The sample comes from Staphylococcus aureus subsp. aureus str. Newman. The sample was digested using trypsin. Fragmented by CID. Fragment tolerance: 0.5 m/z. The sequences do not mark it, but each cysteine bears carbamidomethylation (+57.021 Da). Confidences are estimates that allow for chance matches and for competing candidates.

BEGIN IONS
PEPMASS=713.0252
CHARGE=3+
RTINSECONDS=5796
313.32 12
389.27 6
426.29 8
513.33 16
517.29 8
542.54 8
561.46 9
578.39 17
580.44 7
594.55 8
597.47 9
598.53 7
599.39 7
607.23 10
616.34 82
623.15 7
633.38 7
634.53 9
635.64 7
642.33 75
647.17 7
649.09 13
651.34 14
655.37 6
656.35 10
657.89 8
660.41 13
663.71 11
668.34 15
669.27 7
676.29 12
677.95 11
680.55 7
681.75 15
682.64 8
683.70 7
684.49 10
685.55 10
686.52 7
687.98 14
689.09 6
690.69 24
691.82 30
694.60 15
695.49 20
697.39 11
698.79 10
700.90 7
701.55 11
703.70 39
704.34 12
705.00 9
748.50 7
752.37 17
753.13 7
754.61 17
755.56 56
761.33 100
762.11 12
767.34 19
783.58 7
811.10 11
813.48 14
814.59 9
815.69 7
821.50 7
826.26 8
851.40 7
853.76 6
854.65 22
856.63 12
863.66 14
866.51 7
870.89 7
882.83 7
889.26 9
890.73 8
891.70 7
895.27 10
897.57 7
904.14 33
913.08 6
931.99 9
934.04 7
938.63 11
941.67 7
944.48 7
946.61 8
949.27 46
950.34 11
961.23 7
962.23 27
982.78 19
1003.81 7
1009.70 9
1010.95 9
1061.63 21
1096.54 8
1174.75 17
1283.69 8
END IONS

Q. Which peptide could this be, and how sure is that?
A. VQCEVPQENAGAVIESLGAR[Label:13C(6)15N(4)], 99%

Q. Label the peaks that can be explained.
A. 761.33 is y15 2+, 616.34 is b5, 642.33 is y6, 755.56 is y7, 904.14 is b17-H2O 2+, 691.82 is b13 2+, 854.65 is y8, 695.49 is b6-H2O, 982.78 is y10, 578.39 is b10 2+, 513.33 is y5, 649.09 is y13 2+, 313.32 is y3, 856.63 is b16 2+, 811.10 is y16 2+, 607.23 is b11 2+, 1283.69 is b12, 517.29 is b4, 426.29 is y4, 748.50 is b14 2+, 941.67 is b18 2+, 633.38 is b12-H2O 2+, 913.08 is b17 2+

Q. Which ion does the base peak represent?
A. m/z 761.33 corresponds to y15 2+, i.e. the last 15 residues (PQENAGAVIESLGAR), charge 2+.

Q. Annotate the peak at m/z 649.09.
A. You are looking at y13 2+ at m/z 649.09, which corresponds to the last 13 residues (ENAGAVIESLGAR), charge 2+.